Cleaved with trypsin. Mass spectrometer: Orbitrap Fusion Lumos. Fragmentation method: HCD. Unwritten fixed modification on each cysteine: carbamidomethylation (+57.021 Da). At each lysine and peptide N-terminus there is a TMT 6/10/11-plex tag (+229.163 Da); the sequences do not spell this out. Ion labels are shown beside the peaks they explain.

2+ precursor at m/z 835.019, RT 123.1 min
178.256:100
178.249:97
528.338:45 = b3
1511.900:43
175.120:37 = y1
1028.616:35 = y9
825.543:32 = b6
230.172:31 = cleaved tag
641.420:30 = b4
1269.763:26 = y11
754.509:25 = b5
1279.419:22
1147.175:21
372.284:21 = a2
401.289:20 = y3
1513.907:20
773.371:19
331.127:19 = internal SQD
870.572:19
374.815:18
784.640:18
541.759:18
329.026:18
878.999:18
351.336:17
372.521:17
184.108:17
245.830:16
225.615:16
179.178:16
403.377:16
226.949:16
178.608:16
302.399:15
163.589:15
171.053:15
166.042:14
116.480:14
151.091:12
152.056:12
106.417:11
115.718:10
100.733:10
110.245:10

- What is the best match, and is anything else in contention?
  GLQILALSQDLLR - 99%

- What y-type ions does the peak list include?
  y1, y3, y9 and y11.

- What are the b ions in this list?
  b3, b4, b5 and b6.

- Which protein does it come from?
  Cys-tRNA(Pro)/Cys-tRNA(Cys) deacylase (Dhaf_4879, B8G0D7), residues 137 to 149.